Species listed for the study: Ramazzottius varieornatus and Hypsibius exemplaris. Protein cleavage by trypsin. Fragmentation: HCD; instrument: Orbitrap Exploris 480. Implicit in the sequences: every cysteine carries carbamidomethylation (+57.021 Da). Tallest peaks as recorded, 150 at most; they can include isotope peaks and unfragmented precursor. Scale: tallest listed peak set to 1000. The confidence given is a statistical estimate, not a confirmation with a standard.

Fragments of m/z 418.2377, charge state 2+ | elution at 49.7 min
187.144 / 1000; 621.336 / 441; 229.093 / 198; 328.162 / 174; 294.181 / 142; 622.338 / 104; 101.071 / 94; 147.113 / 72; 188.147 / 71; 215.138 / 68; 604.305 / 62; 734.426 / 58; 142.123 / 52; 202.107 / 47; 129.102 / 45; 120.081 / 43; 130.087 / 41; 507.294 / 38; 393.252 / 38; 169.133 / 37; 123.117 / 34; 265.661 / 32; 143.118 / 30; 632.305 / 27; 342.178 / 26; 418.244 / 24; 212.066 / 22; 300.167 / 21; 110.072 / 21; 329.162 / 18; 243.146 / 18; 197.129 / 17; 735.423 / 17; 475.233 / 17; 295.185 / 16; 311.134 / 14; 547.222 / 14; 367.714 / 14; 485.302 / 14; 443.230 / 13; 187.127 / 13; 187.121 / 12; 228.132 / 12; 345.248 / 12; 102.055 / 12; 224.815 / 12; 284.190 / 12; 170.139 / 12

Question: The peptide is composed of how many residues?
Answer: 7 residues in total.

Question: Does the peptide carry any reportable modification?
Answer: The answer is no.

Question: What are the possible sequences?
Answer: TINNVFK (confidence 0.99)

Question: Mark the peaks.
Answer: y1 +K (147.11); y2 +F (294.18); y3 +V (393.25); y4 +N (507.29); y5 +N (621.34); y6 +I (734.43); y6(2+) (367.71); b2 +TI (215.14); b4 +NN (443.23); y1-H2O (129.10); y1-NH3 (130.09); y5-NH3 (604.31); b2-H2O (197.13); a2 (187.14); NN internal (229.09); NNV internal (328.16); INN internal (342.18); NNVF internal (475.23); imm F (120.08); a2 13C (188.15); y2 13C (295.19); NNV internal 13C (329.16); y5 13C (622.34); y6 13C (735.42)

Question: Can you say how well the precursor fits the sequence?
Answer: Error in ppm: +1.1 (calculated m/z 418.2373).

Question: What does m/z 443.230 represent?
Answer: The identity of the m/z 443.230 peak is b4: the first 4 residues (TINN), charge 1+.